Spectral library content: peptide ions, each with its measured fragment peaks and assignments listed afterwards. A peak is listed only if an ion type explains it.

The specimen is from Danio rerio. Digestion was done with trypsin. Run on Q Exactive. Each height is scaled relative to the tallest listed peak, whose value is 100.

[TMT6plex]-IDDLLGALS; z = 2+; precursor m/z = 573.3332
201.124 5 y2-H2O
219.134 6 y2
230.170 20 intact tag
343.255 15 b1
458.281 7 b2
686.393 100 b4
799.477 28 b5
856.499 57 b6
ID confidence: 99%

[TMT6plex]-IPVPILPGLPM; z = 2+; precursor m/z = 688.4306
155.082 34 int PG
230.171 59 intact tag
247.111 100 y2
315.260 19 a1
343.255 70 b1
440.309 25 b2
539.376 81 b3
749.516 27 b5
ID confidence: 99%